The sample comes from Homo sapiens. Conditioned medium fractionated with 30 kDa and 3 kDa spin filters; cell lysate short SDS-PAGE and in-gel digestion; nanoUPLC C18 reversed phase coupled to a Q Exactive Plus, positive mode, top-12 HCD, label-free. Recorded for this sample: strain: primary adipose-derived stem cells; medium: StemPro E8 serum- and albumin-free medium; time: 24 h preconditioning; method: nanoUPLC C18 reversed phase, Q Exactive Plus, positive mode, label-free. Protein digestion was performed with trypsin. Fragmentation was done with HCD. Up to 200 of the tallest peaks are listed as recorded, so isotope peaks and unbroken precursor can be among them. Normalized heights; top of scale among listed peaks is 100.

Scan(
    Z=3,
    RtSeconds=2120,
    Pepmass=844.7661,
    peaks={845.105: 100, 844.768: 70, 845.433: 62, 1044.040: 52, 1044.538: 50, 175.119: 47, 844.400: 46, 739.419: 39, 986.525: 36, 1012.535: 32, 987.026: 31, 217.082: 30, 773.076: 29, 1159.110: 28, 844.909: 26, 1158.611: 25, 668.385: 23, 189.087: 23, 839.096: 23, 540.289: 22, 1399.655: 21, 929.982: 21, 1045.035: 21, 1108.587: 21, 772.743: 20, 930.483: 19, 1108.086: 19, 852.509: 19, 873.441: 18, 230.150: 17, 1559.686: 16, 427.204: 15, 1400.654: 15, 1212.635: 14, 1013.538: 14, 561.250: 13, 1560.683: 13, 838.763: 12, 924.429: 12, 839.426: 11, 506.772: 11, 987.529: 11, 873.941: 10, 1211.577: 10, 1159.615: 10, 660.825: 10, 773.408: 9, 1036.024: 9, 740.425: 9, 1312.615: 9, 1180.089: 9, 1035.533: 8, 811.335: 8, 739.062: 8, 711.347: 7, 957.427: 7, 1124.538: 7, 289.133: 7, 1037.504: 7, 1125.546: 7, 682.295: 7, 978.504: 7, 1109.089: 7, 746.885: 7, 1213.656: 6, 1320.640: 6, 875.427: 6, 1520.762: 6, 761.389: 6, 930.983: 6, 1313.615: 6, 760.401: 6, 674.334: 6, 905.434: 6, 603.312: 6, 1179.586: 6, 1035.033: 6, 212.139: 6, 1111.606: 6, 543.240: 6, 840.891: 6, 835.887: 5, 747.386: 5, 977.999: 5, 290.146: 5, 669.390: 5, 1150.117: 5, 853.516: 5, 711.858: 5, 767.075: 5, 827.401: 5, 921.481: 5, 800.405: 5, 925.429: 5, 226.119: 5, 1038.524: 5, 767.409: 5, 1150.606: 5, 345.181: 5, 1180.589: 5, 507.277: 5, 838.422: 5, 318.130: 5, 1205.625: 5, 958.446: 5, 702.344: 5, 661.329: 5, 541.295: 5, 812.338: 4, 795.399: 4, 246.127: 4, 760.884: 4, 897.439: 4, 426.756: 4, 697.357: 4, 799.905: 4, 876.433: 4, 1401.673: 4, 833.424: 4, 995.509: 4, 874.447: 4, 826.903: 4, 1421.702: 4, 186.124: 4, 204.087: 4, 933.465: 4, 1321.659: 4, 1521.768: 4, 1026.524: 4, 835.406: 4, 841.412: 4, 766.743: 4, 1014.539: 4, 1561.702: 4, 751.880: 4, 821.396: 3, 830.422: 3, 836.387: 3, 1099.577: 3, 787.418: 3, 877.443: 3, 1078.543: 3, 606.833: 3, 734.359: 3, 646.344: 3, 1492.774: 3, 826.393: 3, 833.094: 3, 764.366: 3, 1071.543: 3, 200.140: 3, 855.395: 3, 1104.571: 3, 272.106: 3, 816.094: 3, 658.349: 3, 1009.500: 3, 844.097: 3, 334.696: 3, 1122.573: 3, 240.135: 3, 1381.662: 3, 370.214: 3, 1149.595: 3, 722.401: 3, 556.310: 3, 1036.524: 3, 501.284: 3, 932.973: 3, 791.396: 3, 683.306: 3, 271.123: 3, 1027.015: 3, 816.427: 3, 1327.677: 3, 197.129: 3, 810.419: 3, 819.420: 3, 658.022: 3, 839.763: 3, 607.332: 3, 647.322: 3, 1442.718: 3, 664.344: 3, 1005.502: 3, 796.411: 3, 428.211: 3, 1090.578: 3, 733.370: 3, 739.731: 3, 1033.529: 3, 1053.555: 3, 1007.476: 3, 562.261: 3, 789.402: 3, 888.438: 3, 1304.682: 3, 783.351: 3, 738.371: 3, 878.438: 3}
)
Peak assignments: 175.119 = y1, 290.146 = y2, 427.204 = y3, 540.289 = y4, 668.385 = y5, 334.696 = y5++, 739.419 = y6, 370.214 = y6++, 852.509 = y7, 426.756 = y7++, 1012.535 = y8, 506.772 = y8++, 1111.606 = y9, 556.310 = y9++, 606.833 = y10++, 1327.677 = y11, 664.344 = y11++, 1442.718 = y12, 799.905 = y13++, 873.441 = y14++, 929.982 = y15++, 986.525 = y16++, 1044.040 = y17++, 1108.086 = y18++, 739.062 = y18+++, 1158.611 = y19++, 772.743 = y19+++, 217.082 = b2, 318.130 = b3, 561.250 = b5, 674.334 = b6, 787.418 = b7, 1090.578 = b9, 1205.625 = b10, 603.312 = b10++, 1320.640 = b11, 660.825 = b11++, 1421.702 = b12, 711.347 = b12++, 1520.762 = b13, 760.884 = b13++, 840.891 = b14++, 897.439 = b15++, 1053.555 = b18++, 1179.586 = b20++, 722.401 = y6-NH3, 995.509 = y8-NH3, 791.396 = y13-NH3++, 921.481 = y15-NH3++, 1035.033 = y17-H2O++, 1035.533 = y17-NH3++, 1099.577 = y18-NH3++, 1149.595 = y19-H2O++, 543.240 = b5-H2O, 702.344 = b12-H2O++, 751.880 = b13-H2O++, 888.438 = b15-H2O++, 189.087 = a2, 646.344 = a6, 1492.774 = a13, 838.763 = precursor-H2O+++, 839.096 = precursor-NH3+++, 844.768 = precursor+++, 200.140 = int. AK, 212.139 = int. TK-H2O, 230.150 = int. TK, 428.211 = y3 13C, 507.277 = y8++ 13C, 541.295 = y4 13C, 607.332 = y10++ 13C, 661.329 = b11++ 13C, 669.390 = y5 13C, 740.425 = y6 13C, 761.389 = b13++ 13C, 773.076 = y19+++ 13C, 773.408 = y19+++ 13C2, 800.405 = y13++ 13C, 839.426 = precursor-NH3+++ 13C, 839.763 = precursor-NH3+++ 13C2, 845.105 = precursor+++ 13C, 845.433 = precursor+++ 13C2, 853.516 = y7 13C, 873.941 = y14++ 13C, 874.447 = y14++ 13C2, 930.483 = y15++ 13C, 930.983 = y15++ 13C2, 987.026 = y16++ 13C, 987.529 = y16++ 13C2, 1013.538 = y8 13C, 1014.539 = y8 13C2, 1044.538 = y17++ 13C, 1045.035 = y17++ 13C2, 1108.587 = y18++ 13C, 1109.089 = y18++ 13C2, 1159.110 = y19++ 13C, 1159.615 = y19++ 13C2, 1180.089 = b20++ 13C, 1180.589 = b20++ 13C2, 1521.768 = b13 13C
Match: SETKDLLFRDDTVC(cam)LAKLHDR (99%)
Formula: C108H178N32O36S
Explained intensity: 70%
Cleavages seen: 19 of 20
Protein: Serotransferrin (TF, P02787)
Location: 643-663
Protein's organism: Homo sapiens